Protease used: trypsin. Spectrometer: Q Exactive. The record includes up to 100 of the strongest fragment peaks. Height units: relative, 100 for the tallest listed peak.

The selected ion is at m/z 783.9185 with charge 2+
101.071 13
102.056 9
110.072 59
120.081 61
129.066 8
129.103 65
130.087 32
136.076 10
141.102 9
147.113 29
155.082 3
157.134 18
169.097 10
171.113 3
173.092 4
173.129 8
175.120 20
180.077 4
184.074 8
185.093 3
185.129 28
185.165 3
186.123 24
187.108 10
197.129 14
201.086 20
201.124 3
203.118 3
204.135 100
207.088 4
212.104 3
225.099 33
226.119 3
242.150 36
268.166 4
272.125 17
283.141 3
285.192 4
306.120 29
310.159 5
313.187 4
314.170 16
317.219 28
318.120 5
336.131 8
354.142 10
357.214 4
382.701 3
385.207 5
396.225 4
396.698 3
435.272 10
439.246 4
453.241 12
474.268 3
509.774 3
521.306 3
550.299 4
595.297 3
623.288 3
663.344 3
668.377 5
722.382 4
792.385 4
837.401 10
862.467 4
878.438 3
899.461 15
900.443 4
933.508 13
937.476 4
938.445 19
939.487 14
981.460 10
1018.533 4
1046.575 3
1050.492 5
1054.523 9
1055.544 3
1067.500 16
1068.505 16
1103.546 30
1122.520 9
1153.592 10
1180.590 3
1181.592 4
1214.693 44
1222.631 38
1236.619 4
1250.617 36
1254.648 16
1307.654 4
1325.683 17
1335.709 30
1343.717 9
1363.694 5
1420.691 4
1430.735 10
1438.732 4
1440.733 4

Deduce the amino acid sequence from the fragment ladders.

The precursor is at m/z 783.9185, its charge is 2+, and its neutral mass is 1565.822 Da.

The y ladder begins at 19.018 (water plus a proton) and is read from the C-terminus:
y1 147.113: +128.095 = K
y2 204.135: +57.022 = G
y3 317.219: +113.084 = L/I
y5 521.306: +204.087 = a gap that could be F + G
y6 668.377: +147.071 = F
y? 1054.523: +386.146 = residues left unassigned
y? 1153.592: +99.069 = V
y? 1254.648: +101.056 = T
y? 1325.683: +71.035 = A
How far from the last y ion to MH+? 241.15 = a gap that could be L/I + Q

b ladder (N-terminus first), start = proton (1.007):
b? 129.066: +128.059 = a gap that could be Q, or A + G
b? 242.150: +113.084 = L/I
b? 313.187: +71.037 = A
b? 899.461: +586.274 = residues left unassigned
b? 1103.546: +204.085 = a gap that could be F + G
b? 1250.617: +147.071 = F
b? 1363.694: +113.077 = L/I
Step from the last b ion to MH+ less water: 185.13 = a gap that could be G + K

From b 1103.546, y 521.306 and the neutral mass: 57.02 = G

Together the steps give [gap 128.059]LATV[gap 386.146]FGFLGK, with each open stretch written as its mass. Any L could be I.

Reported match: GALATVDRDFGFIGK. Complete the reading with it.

GA weighs 128.059, for the gap of 128.059.
DRD weighs 386.155, for the gap of 386.146.
Calculated mass 1565.820 Da; observed 1565.822 Da.

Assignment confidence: 0.98
Fragment ions:
y1: 147.113
y2: 204.135
y3: 317.219
y5: 521.306
y6: 668.377
y9: 1054.523
y10: 1153.592
y11: 1254.648
y12: 1325.683
y12(2+): 663.344
b2: 129.066
b3: 242.150
b4: 313.187
b9: 899.461
b11: 1103.546
b12: 1250.617
b13: 1363.694
y1-18: 129.103
y1-17: 130.087
y2-18: 186.123
y2-17: 187.108
b5-18: 396.225
a2: 101.071
a4: 285.192
a13: 1335.709
ALAT internal: 357.214
immonium F: 120.081